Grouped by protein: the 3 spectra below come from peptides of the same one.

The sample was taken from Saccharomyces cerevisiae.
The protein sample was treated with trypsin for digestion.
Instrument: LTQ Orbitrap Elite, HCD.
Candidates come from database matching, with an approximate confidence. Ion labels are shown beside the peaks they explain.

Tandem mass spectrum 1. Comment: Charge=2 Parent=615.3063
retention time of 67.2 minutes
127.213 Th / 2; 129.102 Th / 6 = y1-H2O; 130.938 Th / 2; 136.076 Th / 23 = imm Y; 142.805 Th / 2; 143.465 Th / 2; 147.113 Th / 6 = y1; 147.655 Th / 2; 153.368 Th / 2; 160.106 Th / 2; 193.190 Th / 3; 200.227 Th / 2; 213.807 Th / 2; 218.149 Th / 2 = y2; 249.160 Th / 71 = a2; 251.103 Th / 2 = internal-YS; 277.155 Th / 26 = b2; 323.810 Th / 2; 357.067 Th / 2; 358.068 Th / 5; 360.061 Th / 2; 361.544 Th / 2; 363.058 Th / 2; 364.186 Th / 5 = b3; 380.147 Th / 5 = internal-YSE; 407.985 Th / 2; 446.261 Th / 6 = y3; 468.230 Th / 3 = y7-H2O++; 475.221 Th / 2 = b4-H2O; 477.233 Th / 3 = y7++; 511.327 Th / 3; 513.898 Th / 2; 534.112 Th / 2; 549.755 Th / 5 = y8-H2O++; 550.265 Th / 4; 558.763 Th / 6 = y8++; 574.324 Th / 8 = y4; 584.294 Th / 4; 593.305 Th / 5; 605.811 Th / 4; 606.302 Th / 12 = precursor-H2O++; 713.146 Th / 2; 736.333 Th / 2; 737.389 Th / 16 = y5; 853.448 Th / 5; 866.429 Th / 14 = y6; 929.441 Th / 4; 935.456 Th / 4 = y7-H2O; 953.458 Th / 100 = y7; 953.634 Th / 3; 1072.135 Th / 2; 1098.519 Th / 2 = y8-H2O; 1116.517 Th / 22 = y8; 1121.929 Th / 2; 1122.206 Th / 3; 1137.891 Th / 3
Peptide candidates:
#1 LYSEYQK[Succinyl]AK [99%]

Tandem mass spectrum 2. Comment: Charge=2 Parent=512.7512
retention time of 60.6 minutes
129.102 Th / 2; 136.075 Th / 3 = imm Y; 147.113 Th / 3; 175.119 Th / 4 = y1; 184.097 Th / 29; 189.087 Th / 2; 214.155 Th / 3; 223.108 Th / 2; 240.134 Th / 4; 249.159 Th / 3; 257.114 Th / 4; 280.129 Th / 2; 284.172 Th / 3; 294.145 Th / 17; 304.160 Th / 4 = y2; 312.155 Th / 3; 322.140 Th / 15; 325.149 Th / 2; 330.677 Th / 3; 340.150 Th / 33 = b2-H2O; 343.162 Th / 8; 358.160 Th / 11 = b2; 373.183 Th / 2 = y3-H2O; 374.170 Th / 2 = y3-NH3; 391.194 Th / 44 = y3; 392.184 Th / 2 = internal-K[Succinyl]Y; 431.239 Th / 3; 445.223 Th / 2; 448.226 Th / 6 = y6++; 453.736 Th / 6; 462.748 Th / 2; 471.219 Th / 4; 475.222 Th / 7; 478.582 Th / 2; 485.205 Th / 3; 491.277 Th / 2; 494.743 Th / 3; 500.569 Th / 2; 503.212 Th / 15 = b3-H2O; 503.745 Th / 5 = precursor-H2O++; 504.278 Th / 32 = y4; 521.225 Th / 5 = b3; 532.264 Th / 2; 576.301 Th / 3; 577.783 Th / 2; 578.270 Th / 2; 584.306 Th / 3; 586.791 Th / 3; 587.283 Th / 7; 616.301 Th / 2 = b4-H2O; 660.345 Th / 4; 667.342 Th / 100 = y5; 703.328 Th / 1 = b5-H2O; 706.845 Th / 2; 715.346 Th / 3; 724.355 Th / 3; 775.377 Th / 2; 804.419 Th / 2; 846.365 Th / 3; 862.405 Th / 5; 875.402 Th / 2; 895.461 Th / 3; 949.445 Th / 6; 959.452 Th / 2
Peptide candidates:
#1 EK[Succinyl]YISER [99%]

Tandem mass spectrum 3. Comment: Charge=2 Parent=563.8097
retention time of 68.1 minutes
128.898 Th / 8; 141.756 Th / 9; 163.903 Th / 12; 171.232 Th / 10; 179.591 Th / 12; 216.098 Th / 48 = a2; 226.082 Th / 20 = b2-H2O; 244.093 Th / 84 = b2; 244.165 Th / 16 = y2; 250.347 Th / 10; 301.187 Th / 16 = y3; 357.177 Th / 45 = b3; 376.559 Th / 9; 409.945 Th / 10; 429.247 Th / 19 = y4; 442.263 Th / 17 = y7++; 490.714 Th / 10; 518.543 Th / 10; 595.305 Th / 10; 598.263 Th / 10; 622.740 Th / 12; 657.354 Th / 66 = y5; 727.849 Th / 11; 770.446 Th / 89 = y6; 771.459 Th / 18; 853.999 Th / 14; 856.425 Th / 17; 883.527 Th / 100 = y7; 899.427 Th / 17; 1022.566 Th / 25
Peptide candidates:
#1 NELIK[Succinyl]QGPK [99%]

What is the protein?
ARS-binding factor 2, mitochondrial (ABF2, Q02486).

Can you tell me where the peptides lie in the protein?
NELIKQGPK (36-44), EKYISER (90-96), LYSEYQKAK (99-107).

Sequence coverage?
Coverage 14% (25/183 residues).